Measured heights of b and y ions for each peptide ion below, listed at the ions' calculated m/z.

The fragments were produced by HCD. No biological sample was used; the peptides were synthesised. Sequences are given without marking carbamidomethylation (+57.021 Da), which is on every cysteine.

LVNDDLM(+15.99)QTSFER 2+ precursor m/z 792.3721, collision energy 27
175.1190 , 0.198 (y1)
213.1598 , 0.534 (b2)
304.1616 , 0.181 (y2)
327.2027 , 0.192 (b3)
442.2296 , 0.117 (b4)
451.2299 , 0.227 (y3)
457.7055 , 0.030 (y7++)
514.2475 , 0.036 (y8++)
538.2620 , 0.498 (y4)
557.2566 , 0.180 (b5)
571.7610 , 0.031 (y9++)
629.2744 , 0.041 (y10++)
639.3097 , 0.497 (y5)
670.3406 , 0.081 (b6)
686.2959 , 0.557 (y11++)
735.8301 , 0.163 (y12++)
767.3682 , 0.639 (y6)
817.3760 , 0.055 (b7)
914.4036 , 0.774 (y7)
945.4346 , 0.035 (b8)
1027.4877 , 0.428 (y8)
1046.4823 , 0.031 (b9)
1142.5146 , 0.418 (y9)
1257.5416 , 0.417 (y10)
1371.5845 , 1.000 (y11)
1470.6530 , 0.043 (y12)

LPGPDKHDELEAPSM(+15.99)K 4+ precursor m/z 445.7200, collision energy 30
147.1128 , 0.255 (y1)
211.1441 , 0.150 (b2)
239.6201 , 0.877 (y4++)
268.1656 , 0.060 (b3)
275.1387 , 0.063 (y5++)
294.1482 , 0.156 (y2)
365.2183 , 0.079 (b4)
381.1802 , 0.384 (y3)
430.7167 , 0.070 (b8++)
478.2330 , 1.000 (y4)
480.2453 , 0.142 (b5)
495.2380 , 0.729 (b9++)
496.2439 , 0.101 (b14+++)
518.2368 , 0.040 (y9++)
549.2701 , 0.205 (y5)
551.7800 , 0.287 (b10++)
556.2629 , 0.059 (y15+++)
586.7662 , 0.080 (y10++)
616.3013 , 0.290 (b11++)
651.8199 , 0.074 (b12++)
678.3127 , 0.066 (y6)
860.4261 , 0.031 (b8)

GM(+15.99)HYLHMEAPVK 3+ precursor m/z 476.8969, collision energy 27
147.1128 , 0.591 (y1)
205.0641 , 0.109 (b2)
246.1812 , 0.045 (y2)
337.6807 , 0.059 (y6++)
342.1230 , 0.066 (b3)
343.2340 , 0.202 (y3)
378.1683 , 0.331 (b6++)
406.2102 , 0.236 (y7++)
414.2711 , 0.197 (y4)
443.6886 , 0.120 (b7++)
462.7522 , 0.091 (y8++)
505.1864 , 0.066 (b4)
508.2099 , 0.251 (b8++)
543.3137 , 0.265 (y5)
543.7284 , 1.000 (b9++)
592.2548 , 0.384 (b10++)
612.8134 , 0.850 (y10++)
618.2704 , 0.063 (b5)
641.7890 , 0.126 (b11++)
674.3542 , 0.443 (y6)
755.3293 , 0.087 (b6)
811.4131 , 0.086 (y7)
886.3698 , 0.016 (b7)
924.4971 , 0.089 (y8)
1015.4124 , 0.025 (b8)
1086.4496 , 0.141 (b9)

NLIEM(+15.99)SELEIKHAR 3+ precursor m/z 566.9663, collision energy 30
175.1190 , 0.295 (y1)
228.1343 , 0.594 (b2)
246.1561 , 0.639 (y2)
341.2183 , 0.217 (b3)
383.2150 , 0.286 (y3)
498.2853 , 0.030 (y8++)
511.3099 , 0.145 (y4)
541.8013 , 0.172 (y9++)
615.3190 , 0.353 (y10++)
624.3940 , 0.197 (y5)
679.8403 , 0.839 (y11++)
727.3714 , 0.051 (b12++)
736.3823 , 1.000 (y12++)
753.4366 , 0.230 (y6)
866.5207 , 0.230 (y7)
995.5632 , 0.056 (y8)
1082.5953 , 0.181 (y9)
1229.6307 , 0.041 (y10)

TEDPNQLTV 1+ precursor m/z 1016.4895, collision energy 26
346.1245 , 0.049 (b3)
443.1772 , 0.016 (b4)
460.2766 , 0.049 (y4)
557.2202 , 0.068 (b5)
671.3723 , 0.496 (y6)
685.2787 , 0.486 (b6)
786.3992 , 0.171 (y7)
798.3629 , 1.000 (b7)
899.4105 , 0.318 (b8)

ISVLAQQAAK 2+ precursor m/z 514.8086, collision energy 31
147.1128 , 0.658 (y1)
201.1234 , 0.581 (b2)
218.1499 , 0.121 (y2)
289.1870 , 0.085 (y3)
300.1918 , 0.187 (b3)
365.2163 , 0.080 (y7++)
414.7505 , 0.115 (y8++)
417.2456 , 0.135 (y4)
545.3042 , 0.234 (y5)
616.3413 , 0.930 (y6)
729.4254 , 1.000 (y7)
828.4938 , 0.556 (y8)
915.5258 , 0.698 (y9)

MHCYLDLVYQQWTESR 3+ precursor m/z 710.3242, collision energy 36
175.1190 , 0.368 (y1)
262.1510 , 0.377 (y2)
269.1067 , 0.368 (b2)
391.1936 , 0.211 (y3)
429.1373 , 0.317 (b3)
492.2412 , 0.509 (y4)
592.2006 , 0.220 (b4)
678.3206 , 0.816 (y5)
705.2847 , 0.150 (b5)
806.3792 , 0.699 (y6)
820.3116 , 1.000 (b6)
933.3958 , 0.669 (b7)
934.4108 , 0.643 (b14++)
934.4377 , 0.643 (y7)
1032.4641 , 0.398 (b8)
1097.5011 , 0.583 (y8)

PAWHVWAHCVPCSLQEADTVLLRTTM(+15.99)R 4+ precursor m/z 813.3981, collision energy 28
169.0972 , 0.066 (b2)
175.1190 , 0.059 (y1)
355.1765 , 0.064 (b3)
492.2354 , 0.086 (b4)
493.2432 , 0.149 (b8++)
553.8212 , 0.049 (y9++)
573.2585 , 0.403 (b9++)
591.3038 , 0.089 (b5)
622.7927 , 0.433 (b10++)
646.8532 , 0.041 (y11++)
669.6714 , 0.406 (y17+++)
677.3102 , 0.039 (b17+++)
680.3508 , 0.074 (y5)
711.3745 , 0.078 (y12++)
775.4037 , 0.100 (y13++)
777.3831 , 0.079 (b6)
801.7241 , 0.079 (y20+++)
848.4202 , 0.064 (b7)
851.3925 , 0.054 (b14++)
875.4618 , 0.093 (y15++)
887.4296 , 0.073 (y22+++)
920.4524 , 0.108 (y23+++)
955.4772 , 0.063 (y16++)
966.1387 , 0.112 (y24+++)
985.4791 , 0.062 (b8)
1004.0035 , 1.000 (y17++)
1028.1652 , 0.062 (y25+++)
1053.5377 , 0.108 (y18++)
1133.5531 , 0.071 (y19++)
1244.5782 , 0.096 (b10)

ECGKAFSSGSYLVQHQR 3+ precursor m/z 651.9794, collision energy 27
175.1190 , 0.129 (y1)
220.6219 , 0.077 (y3++)
284.6512 , 0.062 (y4++)
290.0805 , 0.170 (b2)
303.1775 , 0.256 (y2)
334.1854 , 0.201 (y5++)
347.1020 , 0.022 (b3)
390.7274 , 0.206 (y6++)
440.2365 , 0.446 (y3)
472.2591 , 0.170 (y7++)
475.1969 , 0.032 (b4)
506.2137 , 0.068 (b10++)
515.7751 , 0.079 (y8++)
544.2858 , 0.091 (y9++)
546.2341 , 0.064 (b5)
568.2950 , 0.869 (y4)
587.7453 , 0.120 (b11++)
587.8018 , 0.098 (y10++)
631.3178 , 0.214 (y11++)
644.2874 , 0.117 (b12++)
667.3634 , 1.000 (y5)
693.3025 , 0.056 (b6)
693.8215 , 0.029 (b13++)
704.8521 , 0.287 (y12++)
740.3706 , 0.582 (y13++)
757.8508 , 0.018 (b14++)
780.3345 , 0.019 (b7)
780.4475 , 0.406 (y6)
804.4181 , 0.098 (y14++)
826.3803 , 0.044 (b15++)
832.9288 , 0.477 (y15++)
867.3665 , 0.010 (b8)
890.4096 , 0.039 (b16++)
912.9442 , 0.014 (y16++)
924.3880 , 0.033 (b9)
943.5108 , 0.140 (y7)
1011.4200 , 0.143 (b10)
1030.5428 , 0.037 (y8)
1087.5643 , 0.051 (y9)
1174.4834 , 0.140 (b11)
1174.5963 , 0.016 (y10)
1261.6284 , 0.024 (y11)
1287.5674 , 0.059 (b12)
1386.6359 , 0.024 (b13)
1514.6945 , 0.016 (b14)

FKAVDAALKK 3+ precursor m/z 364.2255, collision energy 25
147.1128 , 0.258 (y1)
194.6496 , 0.064 (y3++)
230.1681 , 0.446 (y4++)
265.6867 , 0.362 (y5++)
275.2078 , 0.379 (y2)
276.1707 , 0.280 (b2)
281.1552 , 0.282 (b5++)
316.6738 , 0.087 (b6++)
323.2001 , 0.364 (y6++)
347.2078 , 0.140 (b3)
372.7343 , 0.218 (y7++)
388.2918 , 0.443 (y3)
408.2529 , 0.521 (y8++)
446.2762 , 0.119 (b4)
459.3289 , 0.882 (y4)
472.3004 , 0.601 (y9++)
530.3661 , 0.362 (y5)
561.3031 , 0.241 (b5)
632.3402 , 0.183 (b6)
645.3930 , 1.000 (y6)
703.3774 , 0.055 (b7)
744.4614 , 0.083 (y7)
815.4985 , 0.052 (y8)

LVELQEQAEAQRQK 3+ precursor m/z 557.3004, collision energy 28
147.1128 , 0.007 (y1)
213.1598 , 0.155 (b2)
275.1714 , 0.004 (y2)
315.6877 , 0.003 (y5++)
342.2024 , 0.037 (b3)
415.7276 , 0.008 (y7++)
431.2725 , 0.008 (y3)
455.2864 , 0.006 (b4)
479.7569 , 0.014 (y8++)
544.2782 , 0.044 (y9++)
559.3311 , 0.008 (y4)
583.3450 , 0.002 (b5)
608.3074 , 0.107 (y10++)
630.3682 , 0.024 (y5)
664.8495 , 0.208 (y11++)
729.3708 , 1.000 (y12++)
759.4108 , 0.021 (y6)
778.9050 , 0.186 (y13++)
830.4479 , 0.026 (y7)
958.5065 , 0.019 (y8)
1087.5491 , 0.020 (y9)
1215.6077 , 0.005 (y10)